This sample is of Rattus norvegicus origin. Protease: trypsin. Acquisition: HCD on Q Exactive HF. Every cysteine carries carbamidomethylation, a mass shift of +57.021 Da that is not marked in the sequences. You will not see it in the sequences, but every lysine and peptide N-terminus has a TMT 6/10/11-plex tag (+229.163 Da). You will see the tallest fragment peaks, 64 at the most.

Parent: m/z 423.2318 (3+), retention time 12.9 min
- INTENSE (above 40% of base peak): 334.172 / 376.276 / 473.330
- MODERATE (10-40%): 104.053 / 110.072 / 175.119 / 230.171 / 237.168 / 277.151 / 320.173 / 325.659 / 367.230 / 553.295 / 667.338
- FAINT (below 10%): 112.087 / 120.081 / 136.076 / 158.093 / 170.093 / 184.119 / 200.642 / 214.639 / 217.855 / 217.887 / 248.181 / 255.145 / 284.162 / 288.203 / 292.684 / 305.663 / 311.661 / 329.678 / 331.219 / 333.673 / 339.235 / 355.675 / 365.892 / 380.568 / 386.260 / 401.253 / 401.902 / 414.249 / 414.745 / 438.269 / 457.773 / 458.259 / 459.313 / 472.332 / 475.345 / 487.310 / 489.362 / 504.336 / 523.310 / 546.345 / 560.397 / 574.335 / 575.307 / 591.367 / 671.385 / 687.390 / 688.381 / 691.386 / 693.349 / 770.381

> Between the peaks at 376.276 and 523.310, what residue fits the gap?
Peak-to-peak difference 147.034; matches methionine (M) with oxidation, residue mass 147.035.

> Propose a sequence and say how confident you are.
HFSGSM(ox)K
Assignment confidence: strong

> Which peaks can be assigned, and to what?
104.053 immonium M
110.072 immonium H
120.081 immonium F
184.119 b1++
230.171 tag ion
329.678 b4++
339.235 a1
367.230 b1
376.276 y1
401.902 p-CH4SO+++
459.313 y2-CH4SO
523.310 y2
546.345 y3-CH4SO

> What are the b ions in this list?
b1 and b4.